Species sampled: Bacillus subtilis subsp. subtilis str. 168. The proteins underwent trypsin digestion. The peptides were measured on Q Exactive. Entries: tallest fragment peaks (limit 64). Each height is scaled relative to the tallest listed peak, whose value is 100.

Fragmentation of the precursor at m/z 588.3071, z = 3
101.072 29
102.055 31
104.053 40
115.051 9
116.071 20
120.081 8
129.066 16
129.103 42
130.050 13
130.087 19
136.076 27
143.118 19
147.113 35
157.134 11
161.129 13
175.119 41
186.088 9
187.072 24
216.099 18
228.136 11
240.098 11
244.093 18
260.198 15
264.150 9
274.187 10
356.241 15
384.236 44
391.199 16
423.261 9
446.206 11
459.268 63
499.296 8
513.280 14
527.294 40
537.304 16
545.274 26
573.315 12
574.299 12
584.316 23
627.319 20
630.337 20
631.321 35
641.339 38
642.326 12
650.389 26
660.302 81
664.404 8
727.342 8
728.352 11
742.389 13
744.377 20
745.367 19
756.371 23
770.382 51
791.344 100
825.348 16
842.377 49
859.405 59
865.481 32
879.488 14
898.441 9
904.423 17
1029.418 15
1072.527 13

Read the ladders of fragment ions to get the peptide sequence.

Converting the precursor at m/z 588.3071 (3+) to neutral mass gives 1761.899 Da.

The y ladder begins at 19.018 (water plus a proton) and is read from the C-terminus:
y1 147.113: +128.095 = K
y2 260.198: +113.085 = L/I
y3 423.261: +163.063 = Y
y4 537.304: +114.043 = N
y5 650.389: +113.085 = L/I
y7 865.481: +215.092 = a gap consistent with N + T, or Q + S
Final y -> MH+: 897.43 = a gap, left open

b series, reading in from the N-terminus, initial value a proton (1.007):
b(n) 384.236: +383.229 = a gap, left open
b(n) 527.294: +143.058 = E(+14.02)
b(n) 584.316: +57.022 = G
b(n) 641.339: +57.023 = G
b(n) 770.382: +129.043 = E
b(n) 898.441: +128.059 = Q

So far the sequence reads (383.229 Da)E[Methyl]GGEQ(215.092 Da)LNYLK, with masses in place of the unread parts. L is written for L/I.

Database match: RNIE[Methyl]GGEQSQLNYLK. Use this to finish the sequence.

RNI accounts for the 383.229 gap (calc. 383.228).
SQ accounts for the 215.092 gap (calc. 215.091).
The peptide's calculated mass is 1761.901 Da.

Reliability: 85%
Fragment matches: {"770.382": "b7", "384.236": "b3", "129.103": "y1-H2O", "527.294": "b4", "641.339": "b6", "147.113": "y1", "865.481": "y7", "102.055": "imm(E)", "101.072": "imm(Q)", "136.076": "imm(Y)", "650.389": "y5", "584.316": "b5", "130.087": "y1-NH3", "244.093": "int. GGE", "537.304": "y4", "391.199": "int. LNY", "260.198": "y2", "356.241": "a3", "742.389": "a7", "423.261": "y3", "898.441": "b8", "264.150": "b4^2", "499.296": "a4"}